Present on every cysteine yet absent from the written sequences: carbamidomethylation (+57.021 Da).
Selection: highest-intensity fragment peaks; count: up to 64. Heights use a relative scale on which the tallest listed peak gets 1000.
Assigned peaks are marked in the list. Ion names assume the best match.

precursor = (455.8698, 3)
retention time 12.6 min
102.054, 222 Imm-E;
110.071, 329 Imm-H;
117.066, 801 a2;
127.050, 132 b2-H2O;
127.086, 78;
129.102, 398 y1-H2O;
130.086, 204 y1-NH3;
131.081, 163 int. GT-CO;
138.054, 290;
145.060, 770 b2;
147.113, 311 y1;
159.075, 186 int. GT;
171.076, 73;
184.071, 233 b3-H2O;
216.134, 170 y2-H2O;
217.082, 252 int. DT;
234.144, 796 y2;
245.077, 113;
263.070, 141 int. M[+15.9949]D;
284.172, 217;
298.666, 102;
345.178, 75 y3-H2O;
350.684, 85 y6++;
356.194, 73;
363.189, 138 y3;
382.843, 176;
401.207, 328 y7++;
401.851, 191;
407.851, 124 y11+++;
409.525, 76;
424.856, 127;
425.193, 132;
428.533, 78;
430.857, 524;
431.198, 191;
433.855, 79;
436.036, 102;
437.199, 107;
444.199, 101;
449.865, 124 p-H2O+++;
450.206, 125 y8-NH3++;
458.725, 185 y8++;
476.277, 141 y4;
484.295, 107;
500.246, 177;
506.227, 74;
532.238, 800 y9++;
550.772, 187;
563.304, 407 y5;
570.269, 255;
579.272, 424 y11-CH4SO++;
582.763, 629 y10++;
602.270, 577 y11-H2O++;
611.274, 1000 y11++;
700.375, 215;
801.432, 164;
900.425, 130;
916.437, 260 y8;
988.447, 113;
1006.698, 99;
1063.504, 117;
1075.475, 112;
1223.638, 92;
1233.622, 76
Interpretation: GSGTM[+15.9949]DTHSLESK (99%)
PTMs: oxidation on M5
Monoisotopic mass: 1364.5878 Da
Matched intensity: 69%
Bond coverage: 11 of 12
Source protein: Supervillin (SVIL, O95425)
Measured neutral mass: 1364.588 Da
Order not fixed by the main ion series: G1-S2

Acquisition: The material is from Homo sapiens. Fragmentation by HCD.